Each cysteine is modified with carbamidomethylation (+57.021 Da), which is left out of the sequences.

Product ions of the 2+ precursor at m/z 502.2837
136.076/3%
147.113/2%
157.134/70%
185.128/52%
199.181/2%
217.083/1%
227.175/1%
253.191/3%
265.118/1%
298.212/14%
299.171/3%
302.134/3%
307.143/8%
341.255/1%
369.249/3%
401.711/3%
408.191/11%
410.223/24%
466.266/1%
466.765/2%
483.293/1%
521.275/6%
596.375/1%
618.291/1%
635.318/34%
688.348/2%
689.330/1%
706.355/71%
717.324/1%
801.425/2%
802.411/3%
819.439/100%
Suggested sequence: AIIANLTCK
How sure: near certain, 99%
Modified residues: only the fixed ones
Molecular formula: C43H78N12O13S
Calculated monoisotopic mass: 1002.5532 Da
Mass error: -0.4 ppm
What each peak is:
ion	m/z
y1	147.113
y2	307.143
y3	408.191
y4	521.275
y5	635.318
y6	706.355
y7	819.439
y7^2+	410.223
y8^2+	466.765
b2	185.128
b3	298.212
b4	369.249
b5	483.293
b6	596.375
y5-NH3	618.291
y6-H2O	688.348
y6-NH3	689.330
y7-H2O	801.425
y7-NH3	802.411
y7-NH3^2+	401.711
b5-NH3	466.266
a2	157.134
a4	341.255
int II-CO	199.181
int II	227.175
int IAN	299.171

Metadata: Conditions of this sample: run type: standard. The fragmentation method was HCD. The sample consists of synthetic peptides.